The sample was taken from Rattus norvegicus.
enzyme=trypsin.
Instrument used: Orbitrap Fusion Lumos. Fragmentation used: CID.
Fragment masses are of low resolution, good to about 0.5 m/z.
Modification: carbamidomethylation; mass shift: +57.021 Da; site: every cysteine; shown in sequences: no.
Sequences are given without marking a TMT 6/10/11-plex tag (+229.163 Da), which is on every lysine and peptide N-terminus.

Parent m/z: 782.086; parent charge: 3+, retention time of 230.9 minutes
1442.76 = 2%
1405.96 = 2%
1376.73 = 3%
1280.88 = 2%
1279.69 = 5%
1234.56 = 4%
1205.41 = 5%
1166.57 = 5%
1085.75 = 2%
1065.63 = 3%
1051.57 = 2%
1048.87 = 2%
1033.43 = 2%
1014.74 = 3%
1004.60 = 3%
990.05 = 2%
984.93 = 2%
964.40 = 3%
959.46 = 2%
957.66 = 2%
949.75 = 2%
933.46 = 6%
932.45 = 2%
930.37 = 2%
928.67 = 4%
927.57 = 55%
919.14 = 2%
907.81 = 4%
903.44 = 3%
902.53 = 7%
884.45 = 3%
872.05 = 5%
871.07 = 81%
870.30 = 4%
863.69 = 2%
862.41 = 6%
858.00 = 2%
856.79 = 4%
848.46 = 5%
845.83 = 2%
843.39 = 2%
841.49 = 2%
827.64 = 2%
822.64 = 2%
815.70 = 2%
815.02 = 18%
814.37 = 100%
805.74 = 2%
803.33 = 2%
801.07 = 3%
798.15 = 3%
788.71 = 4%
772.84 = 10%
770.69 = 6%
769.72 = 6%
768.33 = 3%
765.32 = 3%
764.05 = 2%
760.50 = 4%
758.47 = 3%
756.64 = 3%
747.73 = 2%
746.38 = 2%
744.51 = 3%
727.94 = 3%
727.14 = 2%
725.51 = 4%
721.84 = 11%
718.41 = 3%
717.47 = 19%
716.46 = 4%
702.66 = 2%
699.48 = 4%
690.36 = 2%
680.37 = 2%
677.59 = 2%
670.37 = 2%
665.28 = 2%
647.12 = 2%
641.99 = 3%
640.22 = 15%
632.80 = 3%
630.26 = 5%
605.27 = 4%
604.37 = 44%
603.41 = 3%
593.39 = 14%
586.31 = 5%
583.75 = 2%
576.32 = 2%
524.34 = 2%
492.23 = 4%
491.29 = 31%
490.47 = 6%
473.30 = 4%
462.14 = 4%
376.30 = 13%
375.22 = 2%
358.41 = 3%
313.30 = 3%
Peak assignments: 814.37 [b12^2]; 871.07 [b13^2]; 927.57 [b14^2]; 604.37 [y3]; 491.29 [y2]; 717.47 [y4]; 640.22 [b9^2]; 593.39 [b3]; 376.30 [y1]; 721.84 [b10^2]; 902.53 [y6]; 1279.69 [b9]; 1166.57 [b8]; 473.30 [y2-H2O]; 605.27 [y3 13C]; 699.48 [y4-H2O]; 492.23 [y2 13C]; 1065.63 [y7]; 903.44 [y6 13C]; 718.41 [y4 13C]; 1280.88 [b9 13C]; 690.36 [b4]; 583.75 [b8^2]; 1442.76 [b10]; 1051.57 [b7]
ID: TYVPMTEDIYNAIIDK (0.99)
PTMs: only the fixed ones
Formula: C101[13C]8H172N20[15N]2O32S
Intensity explained: 64%
Backbone bonds with an ion: 10 of 15
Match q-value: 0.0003